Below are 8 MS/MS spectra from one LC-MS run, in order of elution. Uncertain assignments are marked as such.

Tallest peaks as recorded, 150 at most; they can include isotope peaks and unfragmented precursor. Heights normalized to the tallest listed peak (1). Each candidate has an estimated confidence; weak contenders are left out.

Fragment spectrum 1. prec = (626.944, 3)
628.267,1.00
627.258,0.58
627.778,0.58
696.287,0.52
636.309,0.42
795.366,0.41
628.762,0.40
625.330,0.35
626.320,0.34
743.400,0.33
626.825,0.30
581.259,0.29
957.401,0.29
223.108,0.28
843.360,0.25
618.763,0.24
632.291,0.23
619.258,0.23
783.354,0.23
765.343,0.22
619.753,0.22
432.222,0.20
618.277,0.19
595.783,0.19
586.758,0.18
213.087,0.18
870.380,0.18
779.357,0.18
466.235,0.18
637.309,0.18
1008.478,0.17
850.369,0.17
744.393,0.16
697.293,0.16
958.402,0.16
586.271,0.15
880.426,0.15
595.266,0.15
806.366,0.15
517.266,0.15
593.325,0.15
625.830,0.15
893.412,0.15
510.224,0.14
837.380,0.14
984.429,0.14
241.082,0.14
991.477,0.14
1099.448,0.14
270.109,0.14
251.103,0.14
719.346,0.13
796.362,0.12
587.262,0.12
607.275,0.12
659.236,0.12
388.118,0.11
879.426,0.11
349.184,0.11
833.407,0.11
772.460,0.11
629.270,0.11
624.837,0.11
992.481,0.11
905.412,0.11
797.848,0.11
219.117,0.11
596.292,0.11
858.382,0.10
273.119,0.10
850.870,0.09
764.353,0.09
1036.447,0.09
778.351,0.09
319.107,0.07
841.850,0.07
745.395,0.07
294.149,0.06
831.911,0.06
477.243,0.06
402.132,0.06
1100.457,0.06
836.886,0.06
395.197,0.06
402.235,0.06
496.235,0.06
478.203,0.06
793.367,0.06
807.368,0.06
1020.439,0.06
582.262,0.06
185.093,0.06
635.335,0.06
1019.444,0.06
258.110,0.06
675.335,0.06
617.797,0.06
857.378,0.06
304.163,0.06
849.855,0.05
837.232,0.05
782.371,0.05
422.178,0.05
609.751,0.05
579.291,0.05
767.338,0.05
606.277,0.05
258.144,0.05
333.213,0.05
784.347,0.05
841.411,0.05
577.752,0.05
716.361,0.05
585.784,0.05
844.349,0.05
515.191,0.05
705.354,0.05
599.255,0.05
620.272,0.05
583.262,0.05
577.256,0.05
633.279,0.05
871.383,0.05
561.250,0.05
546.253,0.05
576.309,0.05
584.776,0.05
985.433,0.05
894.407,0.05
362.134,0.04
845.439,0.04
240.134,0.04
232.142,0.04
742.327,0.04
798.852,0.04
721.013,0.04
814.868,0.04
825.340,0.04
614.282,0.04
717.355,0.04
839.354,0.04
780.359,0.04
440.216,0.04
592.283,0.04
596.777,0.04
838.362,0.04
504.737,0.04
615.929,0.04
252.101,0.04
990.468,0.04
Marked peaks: 294.149 y2 +M(+15.99)K | 395.197 y3 +T | 466.235 y4 +A | 581.259 y5 +D | 696.287 y6 +D | 843.360 y7 +F | 422.178 y7 2+ | 957.401 y8 +N | 814.868 y13 2+ | 858.382 y14 2+ +S | 251.103 b2 +YS | 765.343 b6 | 402.235 y4-CH4SO | 517.266 y5-CH4SO | 632.291 y6-CH4SO | 779.357 y7-CH4SO | 825.340 y7-H2O | 362.134 b3-H2O | 1019.444 b8-NH3 | 510.224 b8-NH3 2+ | 223.108 a2 | 582.262 y5 13C | 697.293 y6 13C | 780.359 y7-CH4SO 13C | 958.402 y8 13C | 1020.439 b8-NH3 13C
Best hit: YSEKQER(+0.98)NFDDATM(+15.99)K
Match confidence: 0.90
Species: Homo sapiens; Observed mass: 1877.810 Da; Stretches of unproven order: E3-E6, M14-K15

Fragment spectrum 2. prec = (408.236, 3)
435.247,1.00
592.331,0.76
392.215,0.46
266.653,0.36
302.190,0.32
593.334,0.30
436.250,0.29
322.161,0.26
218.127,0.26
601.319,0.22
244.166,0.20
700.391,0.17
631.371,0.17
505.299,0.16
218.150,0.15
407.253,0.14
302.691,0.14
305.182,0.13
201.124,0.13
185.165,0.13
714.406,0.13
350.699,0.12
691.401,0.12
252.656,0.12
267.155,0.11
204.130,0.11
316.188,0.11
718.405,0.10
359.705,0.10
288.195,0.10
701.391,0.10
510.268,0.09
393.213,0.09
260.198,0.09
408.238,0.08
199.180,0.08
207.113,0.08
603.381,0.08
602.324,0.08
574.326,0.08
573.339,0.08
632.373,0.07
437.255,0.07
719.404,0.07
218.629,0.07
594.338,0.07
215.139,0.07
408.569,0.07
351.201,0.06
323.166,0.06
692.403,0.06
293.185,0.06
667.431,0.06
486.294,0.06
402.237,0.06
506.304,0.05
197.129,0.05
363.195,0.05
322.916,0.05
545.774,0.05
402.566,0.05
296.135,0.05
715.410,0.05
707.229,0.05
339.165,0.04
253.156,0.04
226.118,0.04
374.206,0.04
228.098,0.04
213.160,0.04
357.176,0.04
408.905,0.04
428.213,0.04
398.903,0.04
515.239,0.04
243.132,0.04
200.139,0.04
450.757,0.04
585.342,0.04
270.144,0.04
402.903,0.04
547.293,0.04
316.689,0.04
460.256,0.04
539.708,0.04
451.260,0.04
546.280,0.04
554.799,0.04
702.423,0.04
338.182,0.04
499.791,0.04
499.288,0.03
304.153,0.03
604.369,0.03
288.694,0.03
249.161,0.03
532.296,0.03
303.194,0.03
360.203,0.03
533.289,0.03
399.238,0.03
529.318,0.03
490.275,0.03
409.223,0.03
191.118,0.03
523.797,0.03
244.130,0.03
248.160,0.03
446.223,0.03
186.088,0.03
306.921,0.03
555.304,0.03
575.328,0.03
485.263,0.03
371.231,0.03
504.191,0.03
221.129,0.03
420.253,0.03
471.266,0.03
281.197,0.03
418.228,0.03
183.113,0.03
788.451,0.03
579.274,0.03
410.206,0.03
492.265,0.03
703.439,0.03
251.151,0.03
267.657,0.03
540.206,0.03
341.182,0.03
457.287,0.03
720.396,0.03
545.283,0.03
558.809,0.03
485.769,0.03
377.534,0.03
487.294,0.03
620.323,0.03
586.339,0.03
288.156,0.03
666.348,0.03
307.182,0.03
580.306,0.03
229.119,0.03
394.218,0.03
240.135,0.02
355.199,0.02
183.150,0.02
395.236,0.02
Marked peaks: 218.150 y2 +AK | 305.182 y3 +S | 392.215 y4 +S | 505.299 y5 +L | 592.331 y6 +S | 691.401 y7 +V | 788.451 y8 +P | 529.318 y10 2+ +RL | 322.161 b2 +(+27.99)-HR | 435.247 b3 +L | 218.127 b3 2+ | 532.296 b4 +P | 266.653 b4 2+ | 631.371 b5 +V | 316.188 b5 2+ | 718.405 b6 +S | 359.705 b6 2+ | 200.139 y2-H2O | 201.124 y2-NH3 | 288.156 y3-NH3 | 374.206 y4-H2O | 574.326 y6-H2O | 304.153 b2-H2O | 307.182 b5-H2O 2+ | 700.391 b6-H2O | 350.699 b6-H2O 2+ | 450.757 b8-H2O 2+ | 402.237 prec-H2O 3+ | 408.238 prec 3+ | 197.129 internal-PV | 218.629 b3 2+ 13C | 267.155 b4 2+ 13C | 267.657 b4 2+ 13C2 | 316.689 b5 2+ 13C | 323.166 b2 13C | 351.201 b6-H2O 2+ 13C | 360.203 b6 2+ 13C | 408.569 prec 3+ 13C | 408.905 prec 3+ 13C2 | 436.250 b3 13C | 437.255 b3 13C2 | 451.260 b8-H2O 2+ 13C | 506.304 y5 13C | 575.328 y6-H2O 13C | 593.334 y6 13C | 594.338 y6 13C2 | 632.373 b5 13C | 692.403 y7 13C | 701.391 b6-H2O 13C | 719.404 b6 13C
Best hit: (+27.99)-HRLPVSLSSAK
Match confidence: 0.90
Species: Homo sapiens; Observed mass: 1221.686 Da; Stretches of unproven order: A10-K11

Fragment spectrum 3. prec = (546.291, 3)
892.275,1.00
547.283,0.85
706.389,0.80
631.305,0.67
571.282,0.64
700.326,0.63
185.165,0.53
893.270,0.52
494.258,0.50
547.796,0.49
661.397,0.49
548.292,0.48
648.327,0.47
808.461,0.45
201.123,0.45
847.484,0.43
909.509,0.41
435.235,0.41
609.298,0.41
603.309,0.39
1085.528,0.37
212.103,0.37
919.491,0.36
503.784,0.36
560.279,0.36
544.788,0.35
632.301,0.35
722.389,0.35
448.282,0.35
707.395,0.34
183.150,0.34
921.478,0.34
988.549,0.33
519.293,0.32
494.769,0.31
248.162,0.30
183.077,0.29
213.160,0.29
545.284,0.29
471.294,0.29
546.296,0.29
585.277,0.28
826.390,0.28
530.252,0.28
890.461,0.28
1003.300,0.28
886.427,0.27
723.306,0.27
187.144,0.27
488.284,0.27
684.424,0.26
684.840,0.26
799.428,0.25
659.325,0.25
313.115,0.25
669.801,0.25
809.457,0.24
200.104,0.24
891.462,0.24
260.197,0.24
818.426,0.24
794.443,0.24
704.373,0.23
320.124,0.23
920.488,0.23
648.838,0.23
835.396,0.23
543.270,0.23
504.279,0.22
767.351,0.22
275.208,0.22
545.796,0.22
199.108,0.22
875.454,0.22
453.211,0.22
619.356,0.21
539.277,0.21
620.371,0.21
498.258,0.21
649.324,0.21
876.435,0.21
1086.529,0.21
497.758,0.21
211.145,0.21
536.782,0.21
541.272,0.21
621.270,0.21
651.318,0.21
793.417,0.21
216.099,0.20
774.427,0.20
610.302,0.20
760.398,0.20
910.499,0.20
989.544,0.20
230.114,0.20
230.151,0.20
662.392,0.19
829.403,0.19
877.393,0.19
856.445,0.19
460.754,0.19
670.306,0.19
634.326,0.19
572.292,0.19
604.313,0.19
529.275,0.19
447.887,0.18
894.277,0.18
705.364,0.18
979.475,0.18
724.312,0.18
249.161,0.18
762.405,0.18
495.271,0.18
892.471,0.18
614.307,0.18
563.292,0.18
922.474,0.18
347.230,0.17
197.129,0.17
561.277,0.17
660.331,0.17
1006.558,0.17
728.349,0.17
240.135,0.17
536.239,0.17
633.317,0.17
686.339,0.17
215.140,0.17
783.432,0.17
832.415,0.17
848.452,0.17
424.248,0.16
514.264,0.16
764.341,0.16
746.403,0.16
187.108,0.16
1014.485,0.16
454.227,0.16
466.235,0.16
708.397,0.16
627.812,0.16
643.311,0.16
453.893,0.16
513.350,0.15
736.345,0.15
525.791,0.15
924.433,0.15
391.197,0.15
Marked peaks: 248.162 y2 +TK | 347.230 y3 +V | 448.282 y4 +T | 661.397 y6 +NV | 808.461 y7 +F | 909.509 y8 +T | 1006.558 y9 +P | 503.784 y9 2+ | 704.373 y14 2+ | 230.151 b2 +TK | 560.279 b6 | 631.305 b7 +A | 728.349 b8 +P | 829.403 b9 +T | 988.549 y9-H2O | 494.769 y9-H2O 2+ | 686.339 b14-H2O 2+ | 603.309 a7 | 546.296 prec 3+ | 495.271 y9-H2O 2+ 13C | 561.277 b6 13C | 604.313 a7 13C | 809.457 y7 13C | 989.544 y9-H2O 13C
Best hit: TKS(+27.99)TGGAPTFNVTVTK
Match confidence: 0.30
Not ruled out: (+27.99)-TKSTGGAPTFNVTVTK (0.25); TKST(+27.99)GGAPTFNVTVTK (0.15); T(+27.99)KSTGGAPTFNVTVTK (0.15)
The doubt is over which residue is modified.
Species: Homo sapiens; Observed mass: 1635.851 Da

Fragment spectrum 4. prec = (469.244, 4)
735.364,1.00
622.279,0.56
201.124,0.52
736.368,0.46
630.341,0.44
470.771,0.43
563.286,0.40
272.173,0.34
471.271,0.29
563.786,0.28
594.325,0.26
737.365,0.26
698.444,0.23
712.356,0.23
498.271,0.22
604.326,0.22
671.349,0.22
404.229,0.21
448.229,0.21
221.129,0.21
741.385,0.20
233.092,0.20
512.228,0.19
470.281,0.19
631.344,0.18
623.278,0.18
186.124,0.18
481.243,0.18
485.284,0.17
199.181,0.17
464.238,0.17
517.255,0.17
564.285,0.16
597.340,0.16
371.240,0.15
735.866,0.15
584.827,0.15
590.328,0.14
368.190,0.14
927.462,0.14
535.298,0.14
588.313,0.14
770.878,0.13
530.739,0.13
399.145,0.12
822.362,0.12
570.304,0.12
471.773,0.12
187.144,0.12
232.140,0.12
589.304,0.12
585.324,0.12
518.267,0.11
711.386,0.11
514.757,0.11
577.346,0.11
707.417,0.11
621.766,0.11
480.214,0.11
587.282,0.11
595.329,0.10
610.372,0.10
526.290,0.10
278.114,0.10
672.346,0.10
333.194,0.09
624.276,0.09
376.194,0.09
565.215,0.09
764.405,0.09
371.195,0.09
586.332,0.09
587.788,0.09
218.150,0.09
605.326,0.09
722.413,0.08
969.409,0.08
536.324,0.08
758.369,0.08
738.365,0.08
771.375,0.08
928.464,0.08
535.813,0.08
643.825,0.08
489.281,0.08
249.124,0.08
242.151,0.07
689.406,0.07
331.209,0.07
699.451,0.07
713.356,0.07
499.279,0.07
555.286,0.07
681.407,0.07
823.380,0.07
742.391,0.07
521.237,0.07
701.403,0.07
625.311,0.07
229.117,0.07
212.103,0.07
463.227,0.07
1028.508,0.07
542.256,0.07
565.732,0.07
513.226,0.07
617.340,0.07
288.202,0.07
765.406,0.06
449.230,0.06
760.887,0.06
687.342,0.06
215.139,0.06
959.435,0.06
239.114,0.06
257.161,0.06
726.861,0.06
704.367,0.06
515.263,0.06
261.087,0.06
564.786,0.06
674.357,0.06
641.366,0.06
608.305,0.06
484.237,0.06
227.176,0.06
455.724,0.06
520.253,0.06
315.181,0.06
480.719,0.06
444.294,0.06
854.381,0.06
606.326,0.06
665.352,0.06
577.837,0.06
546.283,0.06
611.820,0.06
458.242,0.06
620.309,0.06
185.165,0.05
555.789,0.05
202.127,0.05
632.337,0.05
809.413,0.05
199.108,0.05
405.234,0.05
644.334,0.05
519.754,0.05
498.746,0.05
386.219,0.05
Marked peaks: 218.150 y2 +AK | 822.362 y7 | 959.435 y8 +H | 480.214 y8 2+ | 530.739 y9 2+ +T | 587.282 y10 2+ +L | 643.825 y11 2+ +L | 687.342 y12 2+ +S | 809.413 y14 2+ +FP | 257.161 b3 +AGK | 404.229 b4 +F | 588.313 b6 +PS | 701.403 b7 +L | 201.124 y2-NH3 | 758.369 y7-CH4SO | 555.286 y10-CH4SO 2+ | 726.861 y13-H2O 2+ | 386.219 b4-H2O | 570.304 b6-H2O | 202.127 y2-NH3 13C | 405.234 b4 13C | 480.719 y8 2+ 13C | 555.789 y10-CH4SO 2+ 13C | 587.788 y10 2+ 13C
Best hit: AGKFPSLLTHN(+0.98)ENM(+15.99)VAK
Match confidence: 0.55
Not ruled out: AGKFPSLLTHNEN(+0.98)M(+15.99)VAK (0.30)
The doubt is over which residue is modified.
Species: Homo sapiens; Observed mass: 1872.947 Da

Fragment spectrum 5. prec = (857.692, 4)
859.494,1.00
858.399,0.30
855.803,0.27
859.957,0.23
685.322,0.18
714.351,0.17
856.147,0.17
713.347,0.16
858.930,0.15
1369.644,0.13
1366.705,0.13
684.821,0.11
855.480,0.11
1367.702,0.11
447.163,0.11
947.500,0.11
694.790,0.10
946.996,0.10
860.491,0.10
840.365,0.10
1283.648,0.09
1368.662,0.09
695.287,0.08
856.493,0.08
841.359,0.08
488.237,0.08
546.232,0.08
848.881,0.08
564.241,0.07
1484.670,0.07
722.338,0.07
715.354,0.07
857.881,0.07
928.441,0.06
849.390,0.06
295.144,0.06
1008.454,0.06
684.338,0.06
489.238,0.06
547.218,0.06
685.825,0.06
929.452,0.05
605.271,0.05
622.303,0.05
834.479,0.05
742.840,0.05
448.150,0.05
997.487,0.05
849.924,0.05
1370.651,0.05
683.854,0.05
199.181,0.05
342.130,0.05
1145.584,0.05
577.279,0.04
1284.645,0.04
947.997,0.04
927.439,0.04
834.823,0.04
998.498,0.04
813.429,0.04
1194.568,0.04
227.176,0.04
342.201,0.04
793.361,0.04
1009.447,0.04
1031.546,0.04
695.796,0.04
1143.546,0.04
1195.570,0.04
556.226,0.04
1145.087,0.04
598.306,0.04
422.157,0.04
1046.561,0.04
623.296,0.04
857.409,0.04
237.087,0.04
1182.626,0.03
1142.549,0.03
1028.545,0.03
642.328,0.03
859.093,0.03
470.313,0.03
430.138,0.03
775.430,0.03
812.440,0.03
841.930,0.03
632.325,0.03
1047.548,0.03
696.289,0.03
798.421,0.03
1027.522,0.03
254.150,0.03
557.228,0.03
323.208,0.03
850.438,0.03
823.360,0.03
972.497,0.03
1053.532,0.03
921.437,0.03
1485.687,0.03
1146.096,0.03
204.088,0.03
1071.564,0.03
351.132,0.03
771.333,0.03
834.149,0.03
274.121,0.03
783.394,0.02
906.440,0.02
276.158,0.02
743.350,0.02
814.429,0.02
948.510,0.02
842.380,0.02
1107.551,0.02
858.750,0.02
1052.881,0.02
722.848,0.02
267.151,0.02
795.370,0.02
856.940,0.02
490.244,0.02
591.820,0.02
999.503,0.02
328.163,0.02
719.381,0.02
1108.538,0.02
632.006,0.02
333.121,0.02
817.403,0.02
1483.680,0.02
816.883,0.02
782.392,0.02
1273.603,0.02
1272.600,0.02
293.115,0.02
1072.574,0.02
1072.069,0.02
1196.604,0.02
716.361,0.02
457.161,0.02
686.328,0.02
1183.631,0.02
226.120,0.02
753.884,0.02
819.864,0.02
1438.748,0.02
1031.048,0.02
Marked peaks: 598.306 y6 | 798.421 y8 +SL | 972.497 y10 +SS | 1182.626 y12 +PL | 591.820 y12 2+ | 719.381 y15 2+ +APS | 841.930 y18 2+ +SSA | 946.996 y20 2+ +PL | 1145.087 y26 2+ | 1368.662 y31 2+ | 1366.705 b16 | 683.854 b16 2+ | 1031.048 b24 2+ | 1107.551 y25-H2O 2+ | 254.150 b3-H2O | 947.500 y20 2+ 13C | 947.997 y20 2+ 13C2 | 1031.546 b24 2+ 13C | 1145.584 y26 2+ 13C | 1183.631 y12 13C | 1367.702 b16 13C
Best hit: ASLPPKPGTM(+15.99)AAGGGGPAPLSSAAPSPLSSSLGTAGHR selected as M+1
Match confidence: 0.75
Not ruled out: ASLPPKP(+15.99)GTMAAGGGGPAPLSSAAPSPLSSSLGTAGHR selected as M+1 (0.10)
The doubt is over which residue is modified.
Species: Homo sapiens; Observed mass: 3426.739 Da (M+1 peak)

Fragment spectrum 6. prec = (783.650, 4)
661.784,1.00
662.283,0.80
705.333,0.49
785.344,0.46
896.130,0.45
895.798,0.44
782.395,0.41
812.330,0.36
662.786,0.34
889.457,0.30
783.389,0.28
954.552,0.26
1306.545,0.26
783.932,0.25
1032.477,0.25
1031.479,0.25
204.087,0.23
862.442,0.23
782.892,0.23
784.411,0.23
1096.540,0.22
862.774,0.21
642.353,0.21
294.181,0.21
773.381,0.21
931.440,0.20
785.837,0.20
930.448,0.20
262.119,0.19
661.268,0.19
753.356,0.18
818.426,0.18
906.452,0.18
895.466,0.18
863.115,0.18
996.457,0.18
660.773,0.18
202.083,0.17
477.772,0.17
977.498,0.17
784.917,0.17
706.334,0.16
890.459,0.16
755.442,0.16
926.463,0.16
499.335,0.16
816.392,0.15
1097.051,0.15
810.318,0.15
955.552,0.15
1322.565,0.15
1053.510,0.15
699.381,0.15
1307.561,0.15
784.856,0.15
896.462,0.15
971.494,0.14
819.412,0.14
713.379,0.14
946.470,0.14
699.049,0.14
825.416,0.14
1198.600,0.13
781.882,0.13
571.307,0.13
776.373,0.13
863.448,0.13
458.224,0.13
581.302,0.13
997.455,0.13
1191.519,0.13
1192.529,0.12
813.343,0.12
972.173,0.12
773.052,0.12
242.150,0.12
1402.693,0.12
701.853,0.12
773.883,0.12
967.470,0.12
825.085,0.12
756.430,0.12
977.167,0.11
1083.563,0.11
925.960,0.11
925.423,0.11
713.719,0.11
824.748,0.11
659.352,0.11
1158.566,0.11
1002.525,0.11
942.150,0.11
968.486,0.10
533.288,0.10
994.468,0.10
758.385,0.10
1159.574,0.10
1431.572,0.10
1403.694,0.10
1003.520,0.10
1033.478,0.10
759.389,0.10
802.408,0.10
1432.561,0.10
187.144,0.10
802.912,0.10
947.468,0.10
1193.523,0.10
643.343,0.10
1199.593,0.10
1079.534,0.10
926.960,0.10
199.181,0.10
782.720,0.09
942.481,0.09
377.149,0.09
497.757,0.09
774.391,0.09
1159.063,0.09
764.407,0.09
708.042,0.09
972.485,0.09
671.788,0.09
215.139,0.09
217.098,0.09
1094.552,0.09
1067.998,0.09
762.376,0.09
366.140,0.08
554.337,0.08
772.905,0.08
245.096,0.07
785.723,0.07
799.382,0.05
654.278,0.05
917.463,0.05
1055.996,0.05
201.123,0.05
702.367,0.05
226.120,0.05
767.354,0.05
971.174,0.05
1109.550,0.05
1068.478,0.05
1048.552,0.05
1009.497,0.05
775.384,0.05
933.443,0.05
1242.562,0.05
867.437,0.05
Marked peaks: 499.335 y4 | 756.430 y6 +EQ | 954.552 y8 +PT | 477.772 y8 2+ | 1083.563 y9 +E | 1198.600 y10 +D | 1402.693 y12 +GF | 701.853 y12 2+ | 758.385 y13 2+ +L | 1158.566 y22 2+ | 824.748 y23 3+ +R | 862.442 y24 3+ +L | 895.466 y25 3+ +V | 533.288 b10 2+ | 967.470 y17-NH3 2+ | 1048.552 b10-NH3 | 581.302 b12-H2O 2+ | 799.382 b16-NH3 2+ | 1079.534 b21-H2O 2+ | 825.085 y23 3+ 13C | 825.416 y23 3+ 13C2 | 862.774 y24 3+ 13C | 863.115 y24 3+ 13C2 | 863.448 y24 3+ 13C3 | 895.798 y25 3+ 13C | 896.130 y25 3+ 13C2 | 896.462 y25 3+ 13C3 | 955.552 y8 13C | 1159.063 y22 2+ 13C | 1159.574 y22 2+ 13C2 | 1199.593 y10 13C | 1403.694 y12 13C
Best hit: N(+0.98)SSRVLRPPGGGSNFSLGFDEPTEQPVRK selected as M+2
Match confidence: 0.50
Not ruled out: NSSRVLRPPGGGSNFSLGFDEPTEQPVRK selected as M+3 (0.20); NSSRVLRPPGGGSN(+0.98)FSLGFDEPTEQPVRK selected as M+2 (0.15)
Deamidation and a 13C precursor both add about 1 Da.
Species: Homo sapiens; Observed mass: 3130.571 Da (M+2 peak)

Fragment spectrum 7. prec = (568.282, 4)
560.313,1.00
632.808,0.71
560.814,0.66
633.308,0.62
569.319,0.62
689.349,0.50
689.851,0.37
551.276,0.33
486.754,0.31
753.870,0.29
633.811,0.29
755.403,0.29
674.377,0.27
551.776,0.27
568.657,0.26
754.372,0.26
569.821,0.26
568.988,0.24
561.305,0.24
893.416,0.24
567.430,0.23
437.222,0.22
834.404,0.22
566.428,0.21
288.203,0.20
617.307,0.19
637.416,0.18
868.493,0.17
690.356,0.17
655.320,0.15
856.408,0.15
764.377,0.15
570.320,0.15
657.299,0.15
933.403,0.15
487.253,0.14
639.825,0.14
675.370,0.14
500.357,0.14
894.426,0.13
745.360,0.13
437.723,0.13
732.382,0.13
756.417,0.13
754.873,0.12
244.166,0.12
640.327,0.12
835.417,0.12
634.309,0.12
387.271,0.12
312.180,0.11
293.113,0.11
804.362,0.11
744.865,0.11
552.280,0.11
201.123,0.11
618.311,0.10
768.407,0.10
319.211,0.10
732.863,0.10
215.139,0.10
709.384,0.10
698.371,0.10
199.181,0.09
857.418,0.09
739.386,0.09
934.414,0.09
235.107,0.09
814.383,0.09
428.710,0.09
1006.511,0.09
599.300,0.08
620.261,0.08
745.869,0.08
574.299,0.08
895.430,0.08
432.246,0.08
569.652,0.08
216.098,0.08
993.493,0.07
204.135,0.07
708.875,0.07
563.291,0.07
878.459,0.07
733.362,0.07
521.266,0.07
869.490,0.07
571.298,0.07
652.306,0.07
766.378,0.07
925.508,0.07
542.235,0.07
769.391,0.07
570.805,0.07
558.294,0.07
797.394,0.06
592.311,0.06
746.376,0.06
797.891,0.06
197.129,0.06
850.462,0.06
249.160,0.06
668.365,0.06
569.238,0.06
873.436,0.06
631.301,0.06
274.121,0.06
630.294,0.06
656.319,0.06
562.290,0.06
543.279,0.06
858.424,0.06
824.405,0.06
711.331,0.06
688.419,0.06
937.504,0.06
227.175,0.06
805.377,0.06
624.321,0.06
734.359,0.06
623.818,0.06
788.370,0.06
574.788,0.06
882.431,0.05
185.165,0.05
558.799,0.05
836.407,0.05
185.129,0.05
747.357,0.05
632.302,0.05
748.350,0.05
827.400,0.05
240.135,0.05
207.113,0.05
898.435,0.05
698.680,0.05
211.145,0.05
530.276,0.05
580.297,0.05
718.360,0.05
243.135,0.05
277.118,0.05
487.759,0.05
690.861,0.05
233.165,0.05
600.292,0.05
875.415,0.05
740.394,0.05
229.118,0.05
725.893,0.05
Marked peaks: 574.299 y4 | 873.436 y6 +PW(+15.99) | 437.222 y6 2+ | 486.754 y7 2+ +V | 551.276 y8 2+ +E | 632.808 y9 2+ +Y | 689.349 y10 2+ +I | 753.870 y11 2+ +E | 827.400 y12 2+ +F | 530.276 b4 | 617.307 b5 +S | 764.377 b6 +F | 893.416 b7 +E | 1006.511 b8 +I | 856.408 y6-NH3 | 428.710 y6-NH3 2+ | 744.865 y11-H2O 2+ | 745.360 y11-NH3 2+ | 240.135 b2-NH3 | 599.300 b5-H2O | 747.357 b6-NH3 | 875.415 b7-H2O | 437.723 y6 2+ 13C | 487.253 y7 2+ 13C | 551.776 y8 2+ 13C | 552.280 y8 2+ 13C2 | 618.311 b5 13C | 633.308 y9 2+ 13C | 633.811 y9 2+ 13C2 | 634.309 y9 2+ 13C3 | 689.851 y10 2+ 13C | 690.356 y10 2+ 13C2 | 690.861 y10 2+ 13C3 | 754.372 y11 2+ 13C | 754.873 y11 2+ 13C2 | 857.418 y6-NH3 13C | 858.424 y6-NH3 13C2 | 894.426 b7 13C | 895.430 b7 13C2
Best hit: KQLC(+57.02)SFEIYEVPW(+15.99)ENRR
Match confidence: 0.70
Not ruled out: KQLC(+57.02)SFEIYEVP(+15.99)WENRR (0.05)
The doubt is over which residue is modified.
Observed mass: 2269.099 Da

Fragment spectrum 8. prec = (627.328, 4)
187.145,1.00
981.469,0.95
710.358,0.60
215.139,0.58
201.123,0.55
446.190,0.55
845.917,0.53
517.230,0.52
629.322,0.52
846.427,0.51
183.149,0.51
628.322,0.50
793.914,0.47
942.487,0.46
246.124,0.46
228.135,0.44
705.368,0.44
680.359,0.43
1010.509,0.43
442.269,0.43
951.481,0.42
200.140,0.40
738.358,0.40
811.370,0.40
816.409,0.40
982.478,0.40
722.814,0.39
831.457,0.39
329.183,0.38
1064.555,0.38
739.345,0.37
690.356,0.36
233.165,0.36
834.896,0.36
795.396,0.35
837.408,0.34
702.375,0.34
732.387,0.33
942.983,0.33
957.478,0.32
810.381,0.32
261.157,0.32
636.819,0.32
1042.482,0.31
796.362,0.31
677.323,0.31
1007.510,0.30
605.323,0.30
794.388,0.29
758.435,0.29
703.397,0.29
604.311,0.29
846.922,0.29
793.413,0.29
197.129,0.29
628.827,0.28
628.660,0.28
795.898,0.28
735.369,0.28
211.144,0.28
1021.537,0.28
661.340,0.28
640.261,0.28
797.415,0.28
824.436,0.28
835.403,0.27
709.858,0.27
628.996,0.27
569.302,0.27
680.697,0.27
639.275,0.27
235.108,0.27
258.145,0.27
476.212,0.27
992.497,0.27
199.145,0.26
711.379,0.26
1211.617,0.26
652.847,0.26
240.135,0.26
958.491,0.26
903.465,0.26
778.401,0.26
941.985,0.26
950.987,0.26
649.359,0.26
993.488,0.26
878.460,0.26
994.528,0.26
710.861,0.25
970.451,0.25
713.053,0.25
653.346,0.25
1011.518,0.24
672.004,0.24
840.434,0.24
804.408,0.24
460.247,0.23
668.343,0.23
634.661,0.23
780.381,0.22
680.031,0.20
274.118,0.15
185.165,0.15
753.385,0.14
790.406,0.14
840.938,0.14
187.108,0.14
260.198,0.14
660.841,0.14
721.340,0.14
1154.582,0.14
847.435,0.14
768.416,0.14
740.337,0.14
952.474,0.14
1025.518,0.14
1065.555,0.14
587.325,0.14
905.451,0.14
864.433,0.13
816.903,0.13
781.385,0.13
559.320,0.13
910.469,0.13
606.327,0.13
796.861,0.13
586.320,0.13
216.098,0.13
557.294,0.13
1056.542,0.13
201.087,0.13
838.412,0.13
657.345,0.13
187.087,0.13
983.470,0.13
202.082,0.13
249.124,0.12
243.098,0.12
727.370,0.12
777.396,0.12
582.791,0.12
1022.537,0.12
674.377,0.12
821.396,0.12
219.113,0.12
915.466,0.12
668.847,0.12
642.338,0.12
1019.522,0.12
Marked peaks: 649.359 y5 | 778.401 y6 +E | 1064.555 y9 +GTK | 1211.617 y10 +F | 795.396 y13 2+ +NYT | 845.917 y14 2+ +T | 950.987 y16 2+ +PL | 215.139 b2 +TI | 329.183 b3 +N | 442.269 b4 +L | 605.323 b5 +Y | 702.375 b6 +P | 258.145 y2-H2O | 837.408 y14-NH3 2+ | 941.985 y16-H2O 2+ | 942.487 y16-NH3 2+ | 197.129 b2-H2O | 587.325 b5-H2O | 1025.518 b18-NH3 2+ | 187.145 a2 | 606.327 b5 13C | 795.898 y13 2+ 13C | 942.983 y16-NH3 2+ 13C | 951.481 y16 2+ 13C | 1065.555 y9 13C
Best hit: TINLYPLTNYTFGTKEPLYEK selected as M+1
Match confidence: 0.99
Species: Homo sapiens; Observed mass: 2505.283 Da (M+1 peak); Stretches of unproven order: T1-I2, N9-T11, G13-K15, P17-K21

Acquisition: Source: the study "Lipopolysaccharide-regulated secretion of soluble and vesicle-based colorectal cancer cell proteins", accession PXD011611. The sample is from Homo sapiens. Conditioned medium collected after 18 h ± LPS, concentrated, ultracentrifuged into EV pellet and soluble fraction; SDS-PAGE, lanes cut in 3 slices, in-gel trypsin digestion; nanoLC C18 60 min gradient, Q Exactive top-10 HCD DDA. The sample: health: colorectal cancer. The peptides result from digestion with trypsin. Instrument = Q Exactive; fragmentation = HCD.